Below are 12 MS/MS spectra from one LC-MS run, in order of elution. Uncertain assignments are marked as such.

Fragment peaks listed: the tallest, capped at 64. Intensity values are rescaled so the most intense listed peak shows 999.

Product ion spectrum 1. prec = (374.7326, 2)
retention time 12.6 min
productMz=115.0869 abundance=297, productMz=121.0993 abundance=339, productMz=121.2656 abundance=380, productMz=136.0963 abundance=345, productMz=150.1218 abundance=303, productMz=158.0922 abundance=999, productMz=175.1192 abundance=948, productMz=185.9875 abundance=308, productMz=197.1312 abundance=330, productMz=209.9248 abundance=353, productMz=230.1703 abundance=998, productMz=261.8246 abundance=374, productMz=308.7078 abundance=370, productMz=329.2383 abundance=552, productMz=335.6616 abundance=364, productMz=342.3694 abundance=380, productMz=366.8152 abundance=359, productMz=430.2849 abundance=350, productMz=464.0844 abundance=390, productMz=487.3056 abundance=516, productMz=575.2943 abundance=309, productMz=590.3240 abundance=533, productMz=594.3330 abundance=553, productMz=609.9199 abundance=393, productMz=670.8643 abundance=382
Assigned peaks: no ion series assigned
Putative peptide: no peptide assigned

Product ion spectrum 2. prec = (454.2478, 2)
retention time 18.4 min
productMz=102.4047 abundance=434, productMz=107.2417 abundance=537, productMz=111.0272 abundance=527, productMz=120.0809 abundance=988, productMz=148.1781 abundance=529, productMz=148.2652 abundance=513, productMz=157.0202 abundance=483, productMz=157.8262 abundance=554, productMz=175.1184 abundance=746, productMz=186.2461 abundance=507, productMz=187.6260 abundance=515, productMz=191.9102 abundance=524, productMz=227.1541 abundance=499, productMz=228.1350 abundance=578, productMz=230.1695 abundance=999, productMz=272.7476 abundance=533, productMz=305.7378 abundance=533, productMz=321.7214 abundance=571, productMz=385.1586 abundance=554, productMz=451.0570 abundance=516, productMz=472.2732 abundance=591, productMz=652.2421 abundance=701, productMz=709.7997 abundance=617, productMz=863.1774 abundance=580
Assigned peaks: no ion series assigned
Putative peptide: none found

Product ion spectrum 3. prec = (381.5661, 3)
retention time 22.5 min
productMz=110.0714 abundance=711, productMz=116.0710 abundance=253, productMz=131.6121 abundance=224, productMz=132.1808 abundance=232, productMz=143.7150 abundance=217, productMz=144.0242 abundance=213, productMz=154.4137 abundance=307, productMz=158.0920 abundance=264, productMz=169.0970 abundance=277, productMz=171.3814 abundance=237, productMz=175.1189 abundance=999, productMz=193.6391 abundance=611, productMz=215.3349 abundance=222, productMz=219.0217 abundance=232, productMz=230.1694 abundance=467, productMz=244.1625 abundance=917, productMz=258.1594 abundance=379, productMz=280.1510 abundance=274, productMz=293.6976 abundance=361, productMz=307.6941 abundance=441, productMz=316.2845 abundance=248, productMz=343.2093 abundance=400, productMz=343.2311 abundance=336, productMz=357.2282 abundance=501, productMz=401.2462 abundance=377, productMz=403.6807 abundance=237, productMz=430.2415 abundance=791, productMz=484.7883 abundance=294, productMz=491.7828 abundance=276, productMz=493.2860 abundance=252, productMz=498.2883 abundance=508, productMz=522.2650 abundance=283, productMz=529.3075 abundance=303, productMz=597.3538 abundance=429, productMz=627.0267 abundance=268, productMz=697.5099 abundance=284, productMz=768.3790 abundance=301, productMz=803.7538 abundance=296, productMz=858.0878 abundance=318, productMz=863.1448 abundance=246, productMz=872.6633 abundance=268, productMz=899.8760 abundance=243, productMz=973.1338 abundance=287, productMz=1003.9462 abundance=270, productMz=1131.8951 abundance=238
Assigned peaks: 158.09 -> y1-NH3, 175.12 -> y1, 193.64 -> b1++, 230.17 -> tag ion, 258.16 -> b2++, 307.69 -> b3++, 343.21 -> y3, 357.23 -> b4++, 430.24 -> y4, 484.79 -> b7++, 498.29 -> b2-NH3, 529.31 -> y5, 597.35 -> b3-NH3
Putative peptide: (+229.16)-REVVSPAR
Assignment confidence: strong, 90%

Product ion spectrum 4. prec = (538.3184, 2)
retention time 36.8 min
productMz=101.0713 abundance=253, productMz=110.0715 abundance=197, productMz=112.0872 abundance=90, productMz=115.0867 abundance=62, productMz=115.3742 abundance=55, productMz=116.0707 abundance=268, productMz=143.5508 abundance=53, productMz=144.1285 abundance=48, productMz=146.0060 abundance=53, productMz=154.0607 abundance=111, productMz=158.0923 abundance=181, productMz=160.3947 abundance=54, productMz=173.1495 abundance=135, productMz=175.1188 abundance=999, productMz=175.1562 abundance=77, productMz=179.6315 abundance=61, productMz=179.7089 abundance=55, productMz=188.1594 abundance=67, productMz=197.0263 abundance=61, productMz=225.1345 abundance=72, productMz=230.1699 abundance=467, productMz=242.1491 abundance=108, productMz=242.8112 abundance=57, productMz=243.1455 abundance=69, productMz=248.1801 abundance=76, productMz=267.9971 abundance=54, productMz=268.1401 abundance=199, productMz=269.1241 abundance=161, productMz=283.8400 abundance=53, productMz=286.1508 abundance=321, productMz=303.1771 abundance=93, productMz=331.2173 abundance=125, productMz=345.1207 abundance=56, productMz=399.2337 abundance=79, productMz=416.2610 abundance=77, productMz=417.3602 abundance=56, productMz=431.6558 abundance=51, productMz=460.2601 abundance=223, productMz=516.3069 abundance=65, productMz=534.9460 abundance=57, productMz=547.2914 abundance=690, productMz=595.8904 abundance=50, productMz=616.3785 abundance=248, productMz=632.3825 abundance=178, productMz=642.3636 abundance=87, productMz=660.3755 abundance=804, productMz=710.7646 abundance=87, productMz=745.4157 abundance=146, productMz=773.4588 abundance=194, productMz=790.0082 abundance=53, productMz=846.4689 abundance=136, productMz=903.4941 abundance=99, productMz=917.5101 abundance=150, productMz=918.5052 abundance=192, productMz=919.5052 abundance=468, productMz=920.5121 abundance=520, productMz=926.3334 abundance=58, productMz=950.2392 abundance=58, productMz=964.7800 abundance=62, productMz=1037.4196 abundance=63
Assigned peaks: 101.07 -> immonium Q, 112.09 -> immonium R-NH3, 158.09 -> y1-NH3, 175.12 -> y1, 230.17 -> tag ion, 242.15 -> internal IQ, 286.15 -> y2-NH3, 303.18 -> y2, 331.22 -> b1, 399.23 -> y3-NH3, 416.26 -> y3, 460.26 -> b2, 547.29 -> b3, 616.38 -> y5, 632.38 -> a4, 642.36 -> b4-H2O, 660.38 -> b4, 745.42 -> y6, 773.46 -> b5
Putative peptide: (+229.16)-TESLIQR
Assignment confidence: strong, 90%

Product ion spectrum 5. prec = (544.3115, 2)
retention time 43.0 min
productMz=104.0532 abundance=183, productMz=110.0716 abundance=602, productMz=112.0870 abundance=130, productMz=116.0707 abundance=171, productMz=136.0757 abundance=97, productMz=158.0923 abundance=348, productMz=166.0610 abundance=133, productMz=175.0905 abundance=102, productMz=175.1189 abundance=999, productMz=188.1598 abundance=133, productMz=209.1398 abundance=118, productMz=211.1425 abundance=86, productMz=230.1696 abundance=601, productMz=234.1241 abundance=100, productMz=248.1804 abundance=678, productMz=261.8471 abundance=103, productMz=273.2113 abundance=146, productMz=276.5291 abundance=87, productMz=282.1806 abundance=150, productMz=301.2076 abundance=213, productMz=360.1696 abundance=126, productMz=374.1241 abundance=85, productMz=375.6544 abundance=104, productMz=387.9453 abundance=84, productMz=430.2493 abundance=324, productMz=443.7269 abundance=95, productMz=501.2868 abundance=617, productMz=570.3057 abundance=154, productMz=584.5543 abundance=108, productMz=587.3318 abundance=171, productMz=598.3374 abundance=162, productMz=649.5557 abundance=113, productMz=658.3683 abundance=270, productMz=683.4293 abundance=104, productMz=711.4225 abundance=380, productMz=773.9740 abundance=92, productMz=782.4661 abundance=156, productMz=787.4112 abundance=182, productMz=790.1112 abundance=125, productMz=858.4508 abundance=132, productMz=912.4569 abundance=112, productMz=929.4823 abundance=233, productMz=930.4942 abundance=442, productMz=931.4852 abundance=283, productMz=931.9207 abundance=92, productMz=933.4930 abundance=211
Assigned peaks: 104.05 -> immonium M, 112.09 -> immonium R-NH3, 158.09 -> y1-NH3, 175.12 -> y1, 211.14 -> internal PL, 230.17 -> tag ion, 273.21 -> a1, 282.18 -> internal APL, 301.21 -> b1, 360.17 -> y3-NH3, 430.25 -> b2, 501.29 -> b3, 570.31 -> y5-NH3, 587.33 -> y5, 598.34 -> b4, 658.37 -> y6, 683.43 -> a5, 711.42 -> b5, 782.47 -> b6, 787.41 -> y7
Putative peptide: (+229.16)-AEAPLAMR
Assignment confidence: strong, 95%

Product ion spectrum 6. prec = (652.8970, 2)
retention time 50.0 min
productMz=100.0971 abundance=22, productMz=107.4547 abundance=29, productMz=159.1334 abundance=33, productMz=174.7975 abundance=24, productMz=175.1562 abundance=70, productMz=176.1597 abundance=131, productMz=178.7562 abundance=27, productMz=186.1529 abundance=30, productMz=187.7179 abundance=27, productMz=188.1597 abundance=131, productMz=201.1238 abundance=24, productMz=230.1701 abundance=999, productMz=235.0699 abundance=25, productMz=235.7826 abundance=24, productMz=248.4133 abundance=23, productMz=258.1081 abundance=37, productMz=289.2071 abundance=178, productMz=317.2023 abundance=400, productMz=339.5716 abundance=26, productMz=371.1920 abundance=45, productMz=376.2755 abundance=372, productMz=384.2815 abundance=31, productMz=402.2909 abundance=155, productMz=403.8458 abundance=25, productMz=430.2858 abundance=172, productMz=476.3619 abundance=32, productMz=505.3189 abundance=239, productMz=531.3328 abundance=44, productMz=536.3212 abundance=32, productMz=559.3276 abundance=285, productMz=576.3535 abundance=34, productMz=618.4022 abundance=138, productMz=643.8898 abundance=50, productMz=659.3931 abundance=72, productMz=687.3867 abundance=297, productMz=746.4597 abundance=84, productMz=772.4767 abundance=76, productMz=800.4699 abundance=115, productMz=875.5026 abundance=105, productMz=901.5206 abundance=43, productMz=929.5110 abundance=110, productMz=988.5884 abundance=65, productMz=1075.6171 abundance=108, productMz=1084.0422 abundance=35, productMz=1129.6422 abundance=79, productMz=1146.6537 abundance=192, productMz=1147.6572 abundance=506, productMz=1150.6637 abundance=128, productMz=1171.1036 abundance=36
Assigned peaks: 230.17 -> tag ion, 258.11 -> internal EQ, 289.21 -> a1, 317.20 -> b1, 371.19 -> internal IEQ, 376.28 -> y1, 402.29 -> a2, 430.29 -> b2, 505.32 -> y2, 531.33 -> a3, 559.33 -> b3, 618.40 -> y3, 643.89 -> parent-H2O++, 659.39 -> a4, 687.39 -> b4, 746.46 -> y4, 772.48 -> a5, 800.47 -> b5, 875.50 -> y5, 901.52 -> a6, 929.51 -> b6, 988.59 -> y6
Putative peptide: (+229.16)-SIEQLEK(+229.16)
Assignment confidence: strong, 90%

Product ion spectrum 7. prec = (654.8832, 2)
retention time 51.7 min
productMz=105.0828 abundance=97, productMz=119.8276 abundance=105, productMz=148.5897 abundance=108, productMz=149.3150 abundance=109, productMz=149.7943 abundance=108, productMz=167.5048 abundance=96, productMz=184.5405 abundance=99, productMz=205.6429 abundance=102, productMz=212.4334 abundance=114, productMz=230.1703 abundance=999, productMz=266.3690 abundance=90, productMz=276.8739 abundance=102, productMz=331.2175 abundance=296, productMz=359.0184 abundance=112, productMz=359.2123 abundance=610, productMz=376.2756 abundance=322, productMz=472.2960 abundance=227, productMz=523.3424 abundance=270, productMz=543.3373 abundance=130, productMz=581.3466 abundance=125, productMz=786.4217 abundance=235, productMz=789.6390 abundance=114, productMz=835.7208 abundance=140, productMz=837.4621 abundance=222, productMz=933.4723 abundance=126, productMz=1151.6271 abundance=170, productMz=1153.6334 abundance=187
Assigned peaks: 230.17 -> tag ion, 331.22 -> a1, 359.21 -> b1, 376.28 -> y1, 472.30 -> b2, 523.34 -> y2, 543.34 -> b3, 786.42 -> b5, 837.46 -> y5, 933.47 -> b6
Putative peptide: (+229.16)-EIAQDFK(+229.16)
Assignment confidence: moderate, 65%
Competing matches: none of these (very weak, 35%)

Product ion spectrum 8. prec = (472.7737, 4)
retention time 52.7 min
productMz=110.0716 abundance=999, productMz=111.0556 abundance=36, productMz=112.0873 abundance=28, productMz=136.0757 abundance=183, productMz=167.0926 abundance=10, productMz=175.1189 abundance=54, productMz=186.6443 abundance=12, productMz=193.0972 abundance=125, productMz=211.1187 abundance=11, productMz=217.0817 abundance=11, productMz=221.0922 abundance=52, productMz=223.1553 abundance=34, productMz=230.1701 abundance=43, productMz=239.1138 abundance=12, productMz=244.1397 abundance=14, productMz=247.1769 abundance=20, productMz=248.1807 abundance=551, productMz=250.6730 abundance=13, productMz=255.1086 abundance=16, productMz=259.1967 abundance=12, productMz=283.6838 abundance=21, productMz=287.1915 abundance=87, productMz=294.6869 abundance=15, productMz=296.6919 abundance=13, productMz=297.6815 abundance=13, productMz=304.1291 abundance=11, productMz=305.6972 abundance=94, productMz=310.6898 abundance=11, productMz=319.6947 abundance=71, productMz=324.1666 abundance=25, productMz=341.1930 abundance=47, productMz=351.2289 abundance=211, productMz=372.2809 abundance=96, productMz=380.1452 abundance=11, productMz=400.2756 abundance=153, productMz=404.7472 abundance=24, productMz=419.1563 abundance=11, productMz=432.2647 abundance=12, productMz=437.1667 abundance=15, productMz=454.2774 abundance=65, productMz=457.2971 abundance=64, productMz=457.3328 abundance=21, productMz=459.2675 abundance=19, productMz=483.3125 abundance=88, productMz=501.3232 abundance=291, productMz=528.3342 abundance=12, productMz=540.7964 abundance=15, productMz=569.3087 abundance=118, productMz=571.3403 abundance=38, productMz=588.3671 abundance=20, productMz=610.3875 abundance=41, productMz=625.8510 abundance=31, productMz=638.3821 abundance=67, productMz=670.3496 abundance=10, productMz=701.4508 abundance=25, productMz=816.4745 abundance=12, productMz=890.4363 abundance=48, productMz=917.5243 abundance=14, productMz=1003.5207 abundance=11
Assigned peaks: no ion series assigned
Putative peptide: unidentified

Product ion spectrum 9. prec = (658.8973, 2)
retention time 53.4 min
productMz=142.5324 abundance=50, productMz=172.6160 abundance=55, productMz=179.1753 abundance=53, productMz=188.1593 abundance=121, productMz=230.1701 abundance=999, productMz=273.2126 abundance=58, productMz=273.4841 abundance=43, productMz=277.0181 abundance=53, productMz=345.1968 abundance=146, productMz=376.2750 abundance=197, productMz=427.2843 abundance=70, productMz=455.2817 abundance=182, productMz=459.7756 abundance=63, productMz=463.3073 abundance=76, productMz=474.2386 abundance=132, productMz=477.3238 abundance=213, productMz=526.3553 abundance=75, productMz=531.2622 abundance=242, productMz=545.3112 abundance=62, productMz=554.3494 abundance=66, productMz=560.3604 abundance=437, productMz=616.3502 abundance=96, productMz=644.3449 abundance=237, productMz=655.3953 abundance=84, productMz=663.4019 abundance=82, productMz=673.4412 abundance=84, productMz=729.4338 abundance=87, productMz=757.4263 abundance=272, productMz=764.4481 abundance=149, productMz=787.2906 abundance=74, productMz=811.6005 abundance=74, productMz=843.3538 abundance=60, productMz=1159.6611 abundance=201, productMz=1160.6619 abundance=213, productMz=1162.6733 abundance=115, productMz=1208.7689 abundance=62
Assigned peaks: 230.17 -> tag ion, 345.20 -> b1, 376.28 -> y1, 463.31 -> y2, 474.24 -> b2, 531.26 -> b3, 560.36 -> y3, 616.35 -> a4, 644.34 -> b4, 673.44 -> y4, 729.43 -> a5, 757.43 -> b5
Putative peptide: (+229.16)-DEGLLPSK(+229.16)
Assignment confidence: very strong, 99%

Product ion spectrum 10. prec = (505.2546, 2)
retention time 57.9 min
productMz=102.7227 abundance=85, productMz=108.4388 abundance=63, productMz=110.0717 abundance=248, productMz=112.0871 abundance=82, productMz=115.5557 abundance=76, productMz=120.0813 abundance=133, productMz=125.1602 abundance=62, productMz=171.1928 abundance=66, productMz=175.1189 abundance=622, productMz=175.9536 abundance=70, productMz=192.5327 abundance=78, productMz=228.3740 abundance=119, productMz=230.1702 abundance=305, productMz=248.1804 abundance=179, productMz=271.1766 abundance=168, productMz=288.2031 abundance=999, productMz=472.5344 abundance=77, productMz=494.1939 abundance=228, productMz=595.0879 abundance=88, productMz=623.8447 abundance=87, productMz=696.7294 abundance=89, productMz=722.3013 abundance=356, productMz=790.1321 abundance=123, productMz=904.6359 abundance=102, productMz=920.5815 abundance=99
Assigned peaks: no ion series assigned
Putative peptide: no reliable match

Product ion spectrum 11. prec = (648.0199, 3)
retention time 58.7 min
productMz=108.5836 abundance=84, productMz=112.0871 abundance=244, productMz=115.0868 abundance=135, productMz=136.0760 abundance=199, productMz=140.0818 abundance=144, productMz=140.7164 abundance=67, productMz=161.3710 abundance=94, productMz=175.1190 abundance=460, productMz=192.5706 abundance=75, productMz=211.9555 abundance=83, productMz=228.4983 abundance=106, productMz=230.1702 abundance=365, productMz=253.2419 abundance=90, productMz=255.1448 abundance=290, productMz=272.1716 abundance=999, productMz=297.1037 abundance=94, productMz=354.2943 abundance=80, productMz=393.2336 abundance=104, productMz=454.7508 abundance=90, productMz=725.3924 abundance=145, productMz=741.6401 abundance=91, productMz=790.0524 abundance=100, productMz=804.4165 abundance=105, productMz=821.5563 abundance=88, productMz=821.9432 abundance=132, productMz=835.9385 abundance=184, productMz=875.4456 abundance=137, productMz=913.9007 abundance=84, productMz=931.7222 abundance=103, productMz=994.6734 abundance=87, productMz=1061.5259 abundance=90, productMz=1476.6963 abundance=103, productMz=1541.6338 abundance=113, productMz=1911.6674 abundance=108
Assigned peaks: 112.09 -> immonium R-NH3, 136.08 -> immonium Y, 175.12 -> y1, 230.17 -> tag ion, 255.14 -> y2-NH3, 272.17 -> y2, 393.23 -> b1, 725.39 -> y7, 804.42 -> b4, 835.94 -> b13++, 875.45 -> b5
Putative peptide: (+229.16)-YFYTAVSRPGLGEPR
Assignment confidence: strong, 90%

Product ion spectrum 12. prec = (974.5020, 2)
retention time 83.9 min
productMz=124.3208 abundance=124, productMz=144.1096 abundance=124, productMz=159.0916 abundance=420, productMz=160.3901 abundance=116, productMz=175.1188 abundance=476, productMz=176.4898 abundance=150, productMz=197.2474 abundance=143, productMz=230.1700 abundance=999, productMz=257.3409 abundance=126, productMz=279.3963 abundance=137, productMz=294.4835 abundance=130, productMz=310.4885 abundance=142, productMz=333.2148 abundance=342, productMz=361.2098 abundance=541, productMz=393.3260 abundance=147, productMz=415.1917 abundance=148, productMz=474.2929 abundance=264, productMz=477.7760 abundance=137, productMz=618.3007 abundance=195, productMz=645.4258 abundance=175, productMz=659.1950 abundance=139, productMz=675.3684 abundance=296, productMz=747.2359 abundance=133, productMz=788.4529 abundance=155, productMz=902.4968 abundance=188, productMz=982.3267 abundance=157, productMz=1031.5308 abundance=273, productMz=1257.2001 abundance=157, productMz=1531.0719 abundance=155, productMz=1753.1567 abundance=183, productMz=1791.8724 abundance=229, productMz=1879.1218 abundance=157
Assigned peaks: 159.09 -> immonium W, 175.12 -> y1, 230.17 -> tag ion, 333.21 -> a1, 361.21 -> b1, 415.19 -> y3-NH3, 474.29 -> b2, 618.30 -> y4, 675.37 -> b4, 788.45 -> b5, 902.50 -> b6, 1031.53 -> b7
Putative peptide: (+229.16)-MLSNLNEWLWQER
Assignment confidence: very strong, 98%

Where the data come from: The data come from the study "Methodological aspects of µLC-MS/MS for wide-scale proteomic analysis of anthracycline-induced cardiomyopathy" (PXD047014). In terms of species, the sample is from Oryctolagus cuniculus. Sample conditions: strain: New Zealand White; material: left ventricular myocardium; tmt channels: daunorubicin-treated and saline control, 3 animals each. Cleavage enzyme: trypsin. MS instrument: Q Exactive | fragmentation: HCD.